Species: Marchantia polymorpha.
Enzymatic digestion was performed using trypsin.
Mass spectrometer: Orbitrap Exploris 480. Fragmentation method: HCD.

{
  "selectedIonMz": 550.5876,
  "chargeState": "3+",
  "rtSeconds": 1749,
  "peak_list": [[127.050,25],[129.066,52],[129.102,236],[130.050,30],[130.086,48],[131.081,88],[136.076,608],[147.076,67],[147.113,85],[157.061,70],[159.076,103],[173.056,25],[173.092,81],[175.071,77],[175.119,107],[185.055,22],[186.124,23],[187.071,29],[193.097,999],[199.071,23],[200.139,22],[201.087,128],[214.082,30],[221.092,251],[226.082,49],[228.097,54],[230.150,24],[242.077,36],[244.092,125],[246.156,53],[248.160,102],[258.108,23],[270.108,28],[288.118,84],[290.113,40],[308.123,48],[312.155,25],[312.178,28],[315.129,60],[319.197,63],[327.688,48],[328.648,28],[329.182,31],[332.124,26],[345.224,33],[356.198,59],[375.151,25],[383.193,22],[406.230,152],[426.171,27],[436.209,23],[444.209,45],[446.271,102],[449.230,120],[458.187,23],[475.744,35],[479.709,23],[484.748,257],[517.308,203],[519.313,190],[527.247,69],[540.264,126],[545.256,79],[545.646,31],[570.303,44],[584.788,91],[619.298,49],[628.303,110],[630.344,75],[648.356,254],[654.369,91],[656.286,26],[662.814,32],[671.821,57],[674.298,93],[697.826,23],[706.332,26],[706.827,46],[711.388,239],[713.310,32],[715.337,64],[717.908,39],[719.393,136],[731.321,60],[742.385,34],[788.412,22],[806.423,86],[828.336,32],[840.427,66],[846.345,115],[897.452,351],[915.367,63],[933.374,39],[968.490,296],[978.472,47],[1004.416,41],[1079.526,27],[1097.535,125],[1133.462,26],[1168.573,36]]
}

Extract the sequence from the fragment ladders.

Neutral mass 1648.741 Da (precursor m/z 550.5876, 3+).

y series, read from the C-terminus, beginning at water plus a proton (19.018):
y1 175.119: +156.101 = R
y2 246.156: +71.037 = A
y3 345.224: +99.068 = V
y4 446.271: +101.047 = T
y5 517.308: +71.037 = A
y6 654.369: +137.061 = H
y7 711.388: +57.019 = G
y8 840.427: +129.039 = E
y9 897.452: +57.025 = G
y10 968.490: +71.038 = A
y11 1097.535: +129.045 = E
y12 1168.573: +71.038 = A
MH+ exceeds the last y ion by 481.18, corresponding to a gap of unknown composition

b-ion ladder, read starting at the N-terminus, from a single proton (1.007):
b2 221.092: +220.085 = maybe G + Y; order not shown
b3 308.123: +87.031 = S

Across the two ladders, b 308.123 to the complement of y 1168.573: 174.06 = tentatively S + S

These singly charged ions give only part of the sequence: [gap 220.085]S[gap 174.06]AEAGEGHATVAR.

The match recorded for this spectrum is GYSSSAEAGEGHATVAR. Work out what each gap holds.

220.085: GY, 220.085 by calculation
174.06: SS, 174.064 by calculation
Calculated mass 1648.744 Da; observed 1648.741 Da.

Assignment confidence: 0.99
Fragment matches: 129.066 = AG internal | 131.081 = SA-CO internal | 136.076 = imm. Y | 147.076 = SS-CO internal | 157.061 = SS-H2O internal | 159.076 = SA internal | 173.092 = AT internal | 175.071 = SS internal | 175.119 = y1 | 187.071 = GE internal | 193.097 = a2 | 201.087 = AE internal | 221.092 = b2 | 226.082 = GEG-H2O internal | 244.092 = GEG internal | 246.156 = y2 | 258.108 = EAG internal | 270.108 = SAE-H2O internal | 288.118 = SAE internal | 290.113 = b3-H2O | 308.123 = b3 | 315.129 = AGEG internal | 327.688 = y6^2+ | 345.224 = y3 | 356.198 = y7^2+ | 375.151 = SSAE internal | 446.271 = y4 | 449.230 = y9^2+ | 475.744 = y10-H2O^2+ | 484.748 = y10^2+ | 517.308 = y5 | 540.264 = y11-H2O^2+ | 584.788 = y12^2+ | 619.298 = y13-H2O^2+ | 628.303 = y13^2+ | 654.369 = y6 | 662.814 = y14-H2O^2+ | 671.821 = y14^2+ | 706.332 = y15-H2O^2+ | 706.827 = y15-NH3^2+ | 711.388 = y7 | 715.337 = y15^2+ | 840.427 = y8 | 897.452 = y9 | 968.490 = y10 | 1079.526 = y11-H2O | 1097.535 = y11 | 1168.573 = y12
Probable co-eluting peptide: KAEDTEGDSAELSATK (3+), giving 147.113 = y1 | 200.139 = b2 | 248.160 = y2 | 319.197 = y3 | 329.182 = b3 | 406.230 = y4 | 444.209 = b4 | 519.313 = y5 | 545.256 = b5 | 648.356 = y6 | 674.298 = b6 | 719.393 = y7 | 731.321 = b7 | 806.423 = y8 | 846.345 = b8 | 933.374 = b9 | 978.472 = y10 | 1004.416 = b10 | 1133.462 = b11